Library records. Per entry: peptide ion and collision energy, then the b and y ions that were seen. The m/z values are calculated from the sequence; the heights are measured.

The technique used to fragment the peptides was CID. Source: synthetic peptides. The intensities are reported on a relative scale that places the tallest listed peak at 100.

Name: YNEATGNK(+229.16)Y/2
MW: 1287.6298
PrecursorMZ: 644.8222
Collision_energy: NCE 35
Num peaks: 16
278.11 23 b2
406.23 5 y5++
407.16 23 b3
441.75 2 y6++
478.19 25 b4
506.27 19 y7++
539.34 29 y2
554.29 100 b8++
563.29 13 y8++
579.24 19 b5
653.38 21 y3
710.40 90 y4
750.31 9 b7
811.45 93 y5
882.49 44 y6
1011.53 23 y7

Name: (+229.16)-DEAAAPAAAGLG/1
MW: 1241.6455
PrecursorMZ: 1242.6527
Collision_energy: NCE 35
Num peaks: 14
345.20 2 b1
474.24 19 b2
545.28 26 b3
556.31 8 y7
616.31 47 b4
627.35 2 y8
687.35 100 b5
784.40 5 b6
855.44 16 b7
898.46 3 y11
926.48 22 b8
997.52 19 b9
1054.54 10 b10
1167.62 4 b11

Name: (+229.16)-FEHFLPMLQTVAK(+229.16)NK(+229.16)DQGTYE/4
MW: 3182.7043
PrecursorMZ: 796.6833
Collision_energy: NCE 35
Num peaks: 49
311.12 1 y2
322.17 9 b3++
377.24 2 b1
395.71 25 b4++
452.25 22 b5++
500.78 5 b6++
506.28 7 b2
566.30 11 b7++
597.25 3 y5
604.67 2 y12+++
622.84 8 b8++
643.34 21 b3
647.35 1 y13+++
667.72 7 b13+++
685.05 1 y14+++
686.87 13 b9++
705.73 3 b14+++
712.28 5 y6
728.73 11 y15+++
737.39 6 b10++
761.08 99 y16+++
770.92 8 y9++
786.93 2 b11++
790.41 1 b4
806.44 13 y10++
822.44 2 b12++
824.82 7 b15+++
847.80 1 y18+++
855.97 14 y11++
863.16 9 b16+++
893.48 1 y19+++
903.49 52 b5
905.85 6 b17+++
906.50 38 y12++
924.85 2 b18+++
936.50 2 y20+++
958.54 8 b19+++
970.53 27 y13++
1000.55 1 b6
1012.89 4 b20+++
1027.07 17 y14++
1058.09 24 b14++
1069.54 1 y7
1092.59 7 y15++
1131.59 6 b7
1141.12 100 y16++
1183.58 3 y8
1197.66 2 y17++
1271.19 1 y18++

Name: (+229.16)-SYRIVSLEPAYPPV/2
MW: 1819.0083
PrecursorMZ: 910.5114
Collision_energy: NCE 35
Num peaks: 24
312.19 39 y3
475.26 5 y4
480.27 3 b2
524.82 2 b7++
546.29 1 y5
589.34 8 b8++
636.37 2 b3
637.87 6 b9++
643.34 10 y6
670.88 2 y12++
673.39 26 b10++
749.45 2 b4
752.41 2 y13++
754.92 95 b11++
772.39 5 y7
803.45 43 b12++
848.52 10 b5
851.97 37 b13++
885.47 2 y8
935.55 2 b6
1048.64 13 b7
1177.68 42 b8
1345.77 12 b10
1508.83 100 b11

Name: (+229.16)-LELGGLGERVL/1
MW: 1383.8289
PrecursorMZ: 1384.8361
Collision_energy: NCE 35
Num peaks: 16
387.27 2 y3
472.30 13 b2
573.34 3 y5
585.38 13 b3
642.40 13 b4
686.42 3 y6
699.42 22 b5
743.44 6 y7
800.46 14 y8
812.51 24 b6
869.53 17 b7
913.55 100 y9
998.57 45 b8
1042.59 6 y10
1154.67 68 b9
1253.74 63 b10

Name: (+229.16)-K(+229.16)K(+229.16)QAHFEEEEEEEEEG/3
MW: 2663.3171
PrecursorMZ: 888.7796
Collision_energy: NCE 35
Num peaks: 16
472.85 8 b2++
536.88 8 b3++
572.39 12 b4++
640.92 29 b5++
714.46 29 b6++
778.98 63 b7++
796.80 4 y13++
843.50 33 b8++
860.83 4 y14++
908.02 50 b9++
972.54 71 b10++
1037.06 92 b11++
1101.59 100 b12++
1143.78 4 b4
1166.11 100 b13++
1230.63 54 b14++

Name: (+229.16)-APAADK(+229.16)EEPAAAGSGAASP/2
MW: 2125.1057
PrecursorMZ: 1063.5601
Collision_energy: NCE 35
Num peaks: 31
345.18 1 y4
469.30 2 b3
540.33 1 b4
655.36 12 b5
719.90 7 b10++
755.42 6 b11++
790.94 12 b12++
819.45 5 b13++
829.42 2 y16++
856.42 6 y11
862.96 8 b14++
891.48 22 b15++
913.46 10 y18++
926.99 48 b16++
962.51 100 b17++
985.46 3 y12
1006.03 7 b18++
1012.62 7 b6
1141.66 4 b7
1270.70 15 b8
1367.76 1 b9
1438.79 4 b10
1471.76 7 y14
1509.83 3 b11
1580.87 2 b12
1586.79 1 y15
1657.82 1 y16
1781.94 1 b15
1825.91 3 y18
1852.98 1 b16
1924.02 1 b17

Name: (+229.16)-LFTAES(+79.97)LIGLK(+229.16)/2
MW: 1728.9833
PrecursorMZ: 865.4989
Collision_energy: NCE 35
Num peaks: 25
343.25 27 b1
376.28 54 y1
386.78 3 y5++
470.28 2 y6++
489.36 26 y2
490.32 32 b2
534.80 4 y7++
546.38 86 y3
570.32 4 y8++
591.37 28 b3
659.47 48 y4
662.41 33 b4
694.38 10 y10++
772.55 100 y5
791.45 92 b5
939.55 15 y6
958.45 2 b6
1068.59 5 y7
1071.53 3 b7
1139.63 11 y8
1184.62 40 b8
1240.68 18 y9
1241.64 18 b9
1354.72 25 b10
1387.74 16 y10

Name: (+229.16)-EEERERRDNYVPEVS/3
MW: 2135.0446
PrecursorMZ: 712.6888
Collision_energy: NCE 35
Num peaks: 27
359.21 17 b1
387.20 19 b4++
431.21 53 y4
451.72 11 b5++
488.26 50 b2
530.28 19 y5
539.76 14 y9++
607.83 58 b7++
617.30 67 b3
665.34 100 b8++
682.33 47 y11++
693.35 58 y6
722.36 6 b9++
760.38 33 y12++
773.40 31 b4
803.89 14 b10++
807.39 22 y7
824.91 28 y13++
853.43 58 b11++
889.43 19 y14++
902.44 14 b5
922.42 6 y8
966.47 64 b13++
1016.01 8 b14++
1058.54 8 b6
1078.52 8 y9
1234.62 8 y10

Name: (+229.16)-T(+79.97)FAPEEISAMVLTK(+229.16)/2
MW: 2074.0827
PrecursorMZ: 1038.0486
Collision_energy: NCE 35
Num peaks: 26
376.28 7 y1
411.18 10 b1
477.32 12 y2
558.25 6 b2
590.41 17 y3
629.29 43 b3
689.48 10 y4
723.91 2 y11++
759.43 2 y12++
820.52 11 y5
832.96 2 y13++
855.39 7 b5
891.55 11 y6
978.59 25 y7
984.43 9 b6
1091.67 16 y8
1097.51 8 b7
1220.71 10 y9
1255.58 2 b9
1349.75 1 y10
1386.62 4 b10
1446.81 100 y11
1485.69 7 b11
1517.84 18 y12
1598.77 5 b12
1664.91 22 y13

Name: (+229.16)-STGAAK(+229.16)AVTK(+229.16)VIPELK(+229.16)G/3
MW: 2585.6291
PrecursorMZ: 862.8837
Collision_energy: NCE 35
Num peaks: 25
433.30 7 y2
487.81 3 b6++
523.32 3 b7++
546.38 17 y3
572.86 7 b8++
617.35 3 b5
671.45 7 y8++
675.42 3 y4
721.97 10 y9++
771.51 10 y10++
772.48 80 y5
802.01 30 b10++
807.02 7 y11++
851.55 30 b11++
885.56 20 y6
908.09 100 b12++
974.60 7 b6
984.63 10 y7
985.65 7 y12++
1021.13 17 b14++
1045.64 7 b7
1077.68 7 b15++
1085.20 7 y15++
1135.72 7 y16++
1144.71 7 b8

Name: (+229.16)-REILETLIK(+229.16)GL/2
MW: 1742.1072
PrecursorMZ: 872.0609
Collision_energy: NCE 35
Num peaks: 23
386.27 18 b1
386.78 4 y5++
486.29 2 b6++
515.31 10 b2
542.83 3 b7++
546.38 51 y3
599.37 4 b8++
628.40 18 b3
659.47 26 y4
679.43 3 y10++
741.48 52 b4
772.55 17 y5
778.00 100 b9++
806.51 75 b10++
873.60 3 y6
971.57 6 b6
1002.64 13 y7
1084.66 20 b7
1115.72 15 y8
1197.74 34 b8
1228.81 15 y9
1357.85 22 y10
1555.00 1 b9